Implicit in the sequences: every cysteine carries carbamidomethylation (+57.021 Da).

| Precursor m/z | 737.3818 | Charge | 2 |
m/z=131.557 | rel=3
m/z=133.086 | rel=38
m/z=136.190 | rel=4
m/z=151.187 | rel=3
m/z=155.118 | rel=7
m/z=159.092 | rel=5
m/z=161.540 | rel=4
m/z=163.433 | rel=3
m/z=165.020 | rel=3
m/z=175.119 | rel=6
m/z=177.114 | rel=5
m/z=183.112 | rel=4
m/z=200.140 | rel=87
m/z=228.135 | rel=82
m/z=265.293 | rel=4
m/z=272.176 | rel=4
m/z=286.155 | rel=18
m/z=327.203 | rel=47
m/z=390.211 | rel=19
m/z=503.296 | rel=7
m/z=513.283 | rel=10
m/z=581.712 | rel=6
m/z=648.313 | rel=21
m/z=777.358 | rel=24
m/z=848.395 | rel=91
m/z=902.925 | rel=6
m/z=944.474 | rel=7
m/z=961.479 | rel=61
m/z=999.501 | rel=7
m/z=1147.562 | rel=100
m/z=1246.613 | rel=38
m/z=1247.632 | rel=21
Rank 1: NIVWIAECIAQ(deam)R
Confidence: 99%
Error: +3.0 ppm
Matched intensity: 74%
Species: Homo sapiens
What each peak is:
  159.092 Imm-W
  175.119 y1
  200.140 a2
  228.135 b2
  286.155 int(VW)
  327.203 b3
  513.283 b4
  648.313 y5
  777.358 y6
  848.395 y7
  961.479 y8
  1147.562 y9

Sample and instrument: Biological source: Homo sapiens. The protein sample was treated with trypsin for digestion. Precursor fragmentation: HCD.